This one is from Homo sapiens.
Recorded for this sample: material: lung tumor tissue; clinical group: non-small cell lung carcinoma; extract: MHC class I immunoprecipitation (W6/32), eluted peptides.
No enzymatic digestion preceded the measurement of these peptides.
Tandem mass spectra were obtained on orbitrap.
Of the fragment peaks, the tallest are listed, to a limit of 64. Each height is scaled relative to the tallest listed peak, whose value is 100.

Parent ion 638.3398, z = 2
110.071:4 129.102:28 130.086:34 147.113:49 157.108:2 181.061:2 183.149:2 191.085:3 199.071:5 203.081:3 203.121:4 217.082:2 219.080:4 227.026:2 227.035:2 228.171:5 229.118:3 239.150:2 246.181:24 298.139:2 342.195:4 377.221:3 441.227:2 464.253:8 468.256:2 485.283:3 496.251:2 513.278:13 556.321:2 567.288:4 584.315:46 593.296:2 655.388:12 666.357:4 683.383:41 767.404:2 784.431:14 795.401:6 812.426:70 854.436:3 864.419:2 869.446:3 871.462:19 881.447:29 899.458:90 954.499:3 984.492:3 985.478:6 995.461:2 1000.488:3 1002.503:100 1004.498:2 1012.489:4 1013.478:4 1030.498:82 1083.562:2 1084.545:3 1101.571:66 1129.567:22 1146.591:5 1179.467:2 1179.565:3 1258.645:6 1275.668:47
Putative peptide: RVQEAVESMVK
Probability: 0.99
Runners-up: none
PTMs: none
Formula: C53H94N16O18S
Error: -0.2 ppm
Share of listed intensity explained: 92%
Bonds covered: 7 of 10
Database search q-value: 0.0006
Protein: Protein FAM136A (FAM136A, Q96C01)
Residues: 8-18
Organism: Homo sapiens
Matched peaks:
129.102,y1-H2O
130.086,y1-NH3
147.113,y1
191.085,SM-CO internal
199.071,ES-H2O internal
217.082,ES internal
219.080,SM internal
228.171,y2-H2O
229.118,VE internal
239.150,b2-NH3
246.181,y2
342.195,b6^2
377.221,y3
441.227,b8-H2O^2
464.253,y4
485.283,a4
496.251,b4-NH3
513.278,b4
556.321,a5
567.288,b5-NH3
584.315,b5
593.296,y5
655.388,a6
666.357,b6-NH3
683.383,b6
784.431,a7
795.401,b7-NH3
812.426,b7
871.462,a8
881.447,b8-H2O
899.458,b8
1002.503,a9
1012.489,b9-H2O
1013.478,b9-NH3
1030.498,b9
1101.571,a10
1129.567,b10
1275.668,prec